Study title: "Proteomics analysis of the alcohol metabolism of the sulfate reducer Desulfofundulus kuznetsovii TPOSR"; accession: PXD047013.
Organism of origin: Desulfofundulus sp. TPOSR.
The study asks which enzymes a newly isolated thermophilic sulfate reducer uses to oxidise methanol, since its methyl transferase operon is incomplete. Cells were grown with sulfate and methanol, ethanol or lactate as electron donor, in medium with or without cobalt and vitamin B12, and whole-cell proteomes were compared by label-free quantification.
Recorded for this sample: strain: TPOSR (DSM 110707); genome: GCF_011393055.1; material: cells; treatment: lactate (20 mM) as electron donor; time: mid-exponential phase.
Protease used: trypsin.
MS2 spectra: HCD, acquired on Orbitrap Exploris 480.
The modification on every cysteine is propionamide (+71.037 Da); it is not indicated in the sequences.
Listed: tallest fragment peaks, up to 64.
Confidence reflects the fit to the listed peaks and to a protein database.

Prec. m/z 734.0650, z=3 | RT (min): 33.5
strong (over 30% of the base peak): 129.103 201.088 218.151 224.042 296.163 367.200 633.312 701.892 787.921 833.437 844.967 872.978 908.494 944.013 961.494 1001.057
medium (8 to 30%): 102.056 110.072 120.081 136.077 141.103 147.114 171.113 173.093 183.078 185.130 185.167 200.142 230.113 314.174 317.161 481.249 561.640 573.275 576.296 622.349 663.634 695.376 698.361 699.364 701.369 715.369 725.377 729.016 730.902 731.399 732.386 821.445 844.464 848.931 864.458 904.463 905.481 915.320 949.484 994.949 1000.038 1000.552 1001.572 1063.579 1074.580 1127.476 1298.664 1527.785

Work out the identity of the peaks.
147.114: y1 +K
218.151: y2 +A
695.376: y12²⁺
730.902: y13²⁺ +A
787.921: y14²⁺ +N
844.464: y15²⁺ +I
872.978: y16²⁺ +G
908.494: y17²⁺ +A
944.013: y18²⁺ +A
1000.552: y19²⁺ +L
201.088: b2 +EA
314.174: b3 +L
129.103: y1-H2O
200.142: y2-H2O
864.458: y16-NH3²⁺
183.078: b2-H2O
296.163: b3-H2O
367.200: b4-H2O
102.056: a1
173.093: a2
171.113: internal GI
185.130: internal AL
120.081: F immonium
731.399: y13²⁺ 13C
844.967: y15²⁺ 13C
1001.057: y19²⁺ 13C

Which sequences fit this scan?
EALAAGINAFGENRVQELVAK
Assignment confidence: confident, 99%
Alternative assignments: nothing close

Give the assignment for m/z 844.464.
m/z: 844.464 | Ion: y15²⁺ | Description: the last 15 residues (INAFGENRVQELVAK), charge 2+

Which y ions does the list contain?
y1, y2, y12, y13, y14, y15, y16, y17, y18 and y19.

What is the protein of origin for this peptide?
Pyridoxal phosphate homeostasis protein (SAMN02745219_00665, A0A1M6CFQ8, Desulfofundulus thermosubterraneus), residues 44 to 64.